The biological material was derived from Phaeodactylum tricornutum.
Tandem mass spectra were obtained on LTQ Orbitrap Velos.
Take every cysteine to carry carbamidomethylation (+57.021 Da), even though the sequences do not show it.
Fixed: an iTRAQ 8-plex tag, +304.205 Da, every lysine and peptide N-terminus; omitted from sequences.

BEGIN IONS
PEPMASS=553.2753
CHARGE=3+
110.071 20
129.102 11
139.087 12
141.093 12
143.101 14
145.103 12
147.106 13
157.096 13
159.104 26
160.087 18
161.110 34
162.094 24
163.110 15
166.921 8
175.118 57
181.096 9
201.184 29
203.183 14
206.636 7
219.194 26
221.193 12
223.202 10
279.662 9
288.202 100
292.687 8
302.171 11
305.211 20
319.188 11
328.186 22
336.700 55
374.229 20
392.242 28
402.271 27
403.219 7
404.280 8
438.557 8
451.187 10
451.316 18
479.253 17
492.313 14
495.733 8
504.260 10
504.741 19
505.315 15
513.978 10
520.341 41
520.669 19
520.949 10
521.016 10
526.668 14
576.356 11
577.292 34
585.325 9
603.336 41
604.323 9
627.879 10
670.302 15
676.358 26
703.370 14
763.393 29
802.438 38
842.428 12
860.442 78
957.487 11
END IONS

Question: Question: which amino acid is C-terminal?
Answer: R, arginine.

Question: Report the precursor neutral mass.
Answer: From (m/z − 1.00728) × 3 we get 1656.804 Da.

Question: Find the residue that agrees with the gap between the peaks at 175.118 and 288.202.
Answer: The observed gap, 113.084, agrees with the residue mass of leucine or isoleucine (L/I), 113.084.

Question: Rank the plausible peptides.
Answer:
1) SQT(+79.97)PPSVSSDIR [85%]
2) S(+79.97)QTPPSVSSDIR [10%]

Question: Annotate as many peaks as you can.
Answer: y1 (175.12) | y2 (288.20) | y5 (577.29) | y6 (676.36) | y7 (763.39) | y8 (860.44) | y9 (957.49) | y9(2+) (479.25) | b1 (392.24) | y8-H2O (842.43) | b3-H3PO4 (603.34) | a2 (492.31) | tag ion (305.21)

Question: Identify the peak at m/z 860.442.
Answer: You are looking at y8 at m/z 860.442, which corresponds to the last 8 residues (PSVSSDIR), charge 1+.